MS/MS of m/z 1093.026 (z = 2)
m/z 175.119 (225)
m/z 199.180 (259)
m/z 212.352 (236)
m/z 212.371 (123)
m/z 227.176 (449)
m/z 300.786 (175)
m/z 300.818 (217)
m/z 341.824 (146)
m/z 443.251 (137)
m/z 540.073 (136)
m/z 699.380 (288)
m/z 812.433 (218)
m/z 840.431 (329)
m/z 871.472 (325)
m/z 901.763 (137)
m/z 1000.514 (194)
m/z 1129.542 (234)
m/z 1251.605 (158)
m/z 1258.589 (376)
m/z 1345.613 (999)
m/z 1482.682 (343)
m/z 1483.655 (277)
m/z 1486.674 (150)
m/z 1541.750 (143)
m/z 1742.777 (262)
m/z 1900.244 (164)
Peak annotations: 175.12 -> y1; 699.38 -> y7; 871.47 -> y9; 1000.51 -> y10; 1129.54 -> y11; 1258.59 -> y12; 1345.61 -> y13; 1482.68 -> y14; 1742.78 -> y16; 227.18 -> b2; 443.25 -> b4; 840.43 -> b7; 1486.67 -> b13; 199.18 -> a2; 812.43 -> a7
Potential peptides:
* LLESPYHSEEEATGPEAVAR - confident
Modified residues: none
Molecular formula: C94H145N25O35
Matched intensity: 71%
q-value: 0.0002

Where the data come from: This one is from Rattus norvegicus. The sample: strain: Sprague-Dawley; material: liver; treatment: none (standard diet alone); dose: 0 mg/kg body weight; medium: standard diet; time: 12 weeks. Peptides were generated by digestion with trypsin. The spectra come from Q Exactive, and fragmentation was by HCD.